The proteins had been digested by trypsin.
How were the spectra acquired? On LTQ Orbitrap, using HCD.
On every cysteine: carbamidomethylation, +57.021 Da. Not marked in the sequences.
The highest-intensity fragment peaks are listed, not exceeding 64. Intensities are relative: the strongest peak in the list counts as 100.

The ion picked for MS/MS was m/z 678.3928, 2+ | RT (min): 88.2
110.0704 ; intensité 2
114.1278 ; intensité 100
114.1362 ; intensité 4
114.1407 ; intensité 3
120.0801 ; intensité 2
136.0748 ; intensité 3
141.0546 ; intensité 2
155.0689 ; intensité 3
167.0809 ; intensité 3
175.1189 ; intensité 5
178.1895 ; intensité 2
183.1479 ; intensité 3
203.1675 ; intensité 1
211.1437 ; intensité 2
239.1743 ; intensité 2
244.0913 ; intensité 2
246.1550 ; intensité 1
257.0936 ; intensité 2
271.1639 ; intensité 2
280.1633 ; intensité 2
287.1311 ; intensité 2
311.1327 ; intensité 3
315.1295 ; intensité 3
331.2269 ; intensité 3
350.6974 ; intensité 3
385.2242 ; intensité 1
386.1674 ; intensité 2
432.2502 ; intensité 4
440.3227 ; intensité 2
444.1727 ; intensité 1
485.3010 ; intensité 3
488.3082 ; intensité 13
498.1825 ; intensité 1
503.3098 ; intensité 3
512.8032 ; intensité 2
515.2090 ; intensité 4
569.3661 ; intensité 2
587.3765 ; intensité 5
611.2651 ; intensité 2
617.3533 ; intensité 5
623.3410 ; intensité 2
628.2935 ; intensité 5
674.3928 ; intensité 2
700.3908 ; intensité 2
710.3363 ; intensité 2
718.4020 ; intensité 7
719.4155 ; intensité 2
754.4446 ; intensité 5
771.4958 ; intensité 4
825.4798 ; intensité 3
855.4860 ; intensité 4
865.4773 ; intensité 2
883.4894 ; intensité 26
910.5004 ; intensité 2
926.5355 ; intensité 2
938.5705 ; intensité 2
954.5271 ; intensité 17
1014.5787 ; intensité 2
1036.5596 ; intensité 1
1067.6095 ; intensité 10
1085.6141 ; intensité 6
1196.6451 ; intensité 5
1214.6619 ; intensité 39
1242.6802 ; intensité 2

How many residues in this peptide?
It contains 12 residues.

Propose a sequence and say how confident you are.
(+28.03)-IEANEALVK(+28.03)ALE
Certainty: fairly confident, 90%

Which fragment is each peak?
* 114.1278 = a1+
* 244.0913 = int. NE
* 271.1639 = b2+
* 315.1295 = int. EAN
* 386.1674 = int. ANEA
* 440.3227 = int. ALVK(+28.03)
* 444.1727 = int. EANE
* 488.3082 = y4+
* 512.8032 = b9++
* 569.3661 = y5-H2O+
* 587.3765 = y5+
* 771.4958 = y7+
* 1014.5787 = y9+
* 1067.6095 = y10-H2O+
* 1085.6141 = y10+
* 1196.6451 = y11-H2O+
* 1214.6619 = y11+